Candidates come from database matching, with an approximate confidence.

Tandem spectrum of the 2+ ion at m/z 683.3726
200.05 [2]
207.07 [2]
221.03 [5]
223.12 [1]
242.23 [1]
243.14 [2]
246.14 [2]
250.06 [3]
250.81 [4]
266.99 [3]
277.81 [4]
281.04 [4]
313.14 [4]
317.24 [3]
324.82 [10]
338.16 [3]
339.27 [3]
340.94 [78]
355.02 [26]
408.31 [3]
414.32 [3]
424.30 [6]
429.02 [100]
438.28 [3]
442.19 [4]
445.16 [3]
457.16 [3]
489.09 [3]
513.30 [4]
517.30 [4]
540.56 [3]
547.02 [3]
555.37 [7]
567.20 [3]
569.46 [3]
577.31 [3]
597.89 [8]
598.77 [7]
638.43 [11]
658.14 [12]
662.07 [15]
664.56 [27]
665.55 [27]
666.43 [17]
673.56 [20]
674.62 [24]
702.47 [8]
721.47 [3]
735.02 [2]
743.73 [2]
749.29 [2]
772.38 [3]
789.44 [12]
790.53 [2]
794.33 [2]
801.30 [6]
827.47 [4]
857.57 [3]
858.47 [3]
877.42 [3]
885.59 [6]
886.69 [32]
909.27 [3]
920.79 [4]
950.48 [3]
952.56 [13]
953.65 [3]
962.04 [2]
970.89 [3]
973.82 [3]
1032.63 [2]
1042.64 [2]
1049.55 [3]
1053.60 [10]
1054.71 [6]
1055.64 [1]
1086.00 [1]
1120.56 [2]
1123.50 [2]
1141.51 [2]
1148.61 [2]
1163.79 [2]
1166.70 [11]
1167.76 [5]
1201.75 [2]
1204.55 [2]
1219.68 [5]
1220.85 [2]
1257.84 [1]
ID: AQLTYSGQTVAVK
Match confidence: 99%
Formula: C60H100N16O20
Calculated mass: 1364.7300 Da
Precursor error: +0.5 ppm
Matched intensity: 24%
Bonds covered: 10 of 12
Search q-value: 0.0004
Order not fixed by the main ion series: A1-Q2, A11-V12
Peak annotations: 200.05 is b2 | 313.14 is b3 | 317.24 is y3 | 414.32 is b4 | 517.30 is y5 | 577.31 is b5 | 664.56 is b6 | 674.62 is precursor-18^2 | 702.47 is y7 | 721.47 is b7 | 772.38 is y8-17 | 789.44 is y8 | 790.53 is y8 13C | 950.48 is b9 | 952.56 is y9 | 953.65 is y9 13C | 1032.63 is b10-17 | 1049.55 is b10 | 1053.60 is y10 | 1054.71 is y10 13C | 1166.70 is y11 | 1167.76 is y11 13C | 1219.68 is b12 | 1220.85 is b12 13C

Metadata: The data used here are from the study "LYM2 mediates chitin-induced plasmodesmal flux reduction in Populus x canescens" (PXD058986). The sample under study is from Populus tremula x Populus alba. Recorded for this sample: strain: INRA 717-1B4; material: leaf; extract: chitin bead affinity pull-down, SDS-PAGE gel slice in-gel tryptic digest. Digestion: trypsin. For these measurements the instrument was LTQ Orbitrap Velos. Fragment tolerance: 0.5 m/z.